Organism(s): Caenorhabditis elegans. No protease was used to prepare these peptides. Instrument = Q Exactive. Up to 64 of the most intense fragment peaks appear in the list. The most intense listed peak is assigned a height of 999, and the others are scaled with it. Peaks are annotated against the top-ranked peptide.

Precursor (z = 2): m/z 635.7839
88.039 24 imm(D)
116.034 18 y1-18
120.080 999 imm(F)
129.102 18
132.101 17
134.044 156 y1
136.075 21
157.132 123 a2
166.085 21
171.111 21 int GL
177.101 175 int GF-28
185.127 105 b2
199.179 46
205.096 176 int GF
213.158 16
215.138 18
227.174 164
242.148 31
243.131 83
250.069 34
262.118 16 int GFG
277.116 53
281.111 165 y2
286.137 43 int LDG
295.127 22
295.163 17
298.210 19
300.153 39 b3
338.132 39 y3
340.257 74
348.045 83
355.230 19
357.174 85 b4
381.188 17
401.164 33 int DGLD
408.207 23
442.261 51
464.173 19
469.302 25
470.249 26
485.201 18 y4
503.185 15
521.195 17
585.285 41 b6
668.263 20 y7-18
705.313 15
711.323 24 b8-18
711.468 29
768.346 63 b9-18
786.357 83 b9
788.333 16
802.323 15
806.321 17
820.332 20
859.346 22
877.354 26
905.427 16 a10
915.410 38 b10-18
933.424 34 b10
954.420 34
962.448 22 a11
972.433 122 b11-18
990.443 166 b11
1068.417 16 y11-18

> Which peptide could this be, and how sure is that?
ALDGLDGSGFGFD
Reliability: secure
Close rivals: -

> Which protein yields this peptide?
Neuropeptide-Like Protein (nlp-14, Q18915), residues 23 to 35.

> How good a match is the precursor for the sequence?
The calculated m/z is 635.7829, so the error is +1.5 ppm.